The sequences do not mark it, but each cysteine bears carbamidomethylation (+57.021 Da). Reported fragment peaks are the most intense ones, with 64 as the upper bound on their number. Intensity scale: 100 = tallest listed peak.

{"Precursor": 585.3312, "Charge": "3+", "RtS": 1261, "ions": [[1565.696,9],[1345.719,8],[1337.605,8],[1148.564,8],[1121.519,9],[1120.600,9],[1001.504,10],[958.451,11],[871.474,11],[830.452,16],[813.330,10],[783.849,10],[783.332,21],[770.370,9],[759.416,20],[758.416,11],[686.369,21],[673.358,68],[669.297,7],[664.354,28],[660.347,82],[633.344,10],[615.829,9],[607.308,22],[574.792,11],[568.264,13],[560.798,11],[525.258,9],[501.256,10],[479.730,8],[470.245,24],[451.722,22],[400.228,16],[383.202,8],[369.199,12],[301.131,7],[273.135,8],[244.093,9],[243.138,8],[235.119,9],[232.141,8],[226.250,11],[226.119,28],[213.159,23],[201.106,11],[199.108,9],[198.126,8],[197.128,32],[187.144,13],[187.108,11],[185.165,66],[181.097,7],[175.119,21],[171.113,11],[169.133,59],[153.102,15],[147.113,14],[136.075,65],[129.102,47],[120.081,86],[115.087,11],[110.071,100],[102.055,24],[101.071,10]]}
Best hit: VLPVPQK[Hex]AVPYPQR 90%
PTMs: a hexose on K7
Molecular formula: C81H132N20O23
Calculated mass: 1752.9774 Da
Share of listed intensity explained: 34%
Bond coverage: 8 of 13
From protein: Beta-casein (CSN2, P02666)
Taxon: Bos taurus
Observed mass: 1752.972 Da
Order taken from the database: V1-L2, P3-V4, P5-Q6, P10-Y11, P12-Q13
Peak identities: 660.347 (y5+) | 673.358 (y10++) | 185.165 (a2+) | 136.075 (imm. Y) | 213.159 (b2+) | 686.369 (int PQK[Hex]AV) | 175.119 (y1+) | 759.416 (y6+) | 830.452 (y7+) | 400.228 (y3+) | 560.798 (y8++) | 101.071 (imm. Q) | 1120.600 (y8+) | 1345.719 (y10+) | 383.202 (y3-NH3+)

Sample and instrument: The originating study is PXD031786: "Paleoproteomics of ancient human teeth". Species of origin: Homo sapiens. The digestion used trypsin. MS used: Orbitrap Exploris 480.